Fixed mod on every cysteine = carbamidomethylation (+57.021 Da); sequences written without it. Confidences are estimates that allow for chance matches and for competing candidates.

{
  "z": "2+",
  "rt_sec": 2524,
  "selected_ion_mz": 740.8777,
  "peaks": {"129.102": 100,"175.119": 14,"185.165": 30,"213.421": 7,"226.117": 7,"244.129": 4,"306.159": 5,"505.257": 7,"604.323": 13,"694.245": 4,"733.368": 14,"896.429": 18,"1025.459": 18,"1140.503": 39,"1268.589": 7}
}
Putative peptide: LVKDEYEVAQMR
Posterior probability: 99%
Monoisotopic mass: 1479.7392 Da
Share of listed intensity explained: 59%
Backbone bonds with an ion: 9 of 11
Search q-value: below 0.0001
Observed mass: 1479.741 Da
Peak labels: [(175.119, "y1"), (306.159, "y2"), (505.257, "y4"), (604.323, "y5"), (733.368, "y6"), (896.429, "y7"), (1025.459, "y8"), (1140.503, "y9"), (1268.589, "y10"), (185.165, "a2"), (244.129, "int KD")]

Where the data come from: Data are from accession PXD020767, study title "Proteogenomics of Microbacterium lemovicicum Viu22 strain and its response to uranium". The sample was prepared from Microbacterium sp. LEw-1055. Shotgun proteomics of the bacterium Microbacterium lemovicicum Viu22 exposed to 10 µM uranyl nitrate versus an untreated control, sampled at 30 min, 4 h and 24 h. Proteins were identified against a database derived from the strain's complete genome. Conditions of this sample: strain: Viu22. Protein cleavage by trypsin. The experiment used Q Exactive HF as its mass spectrometer.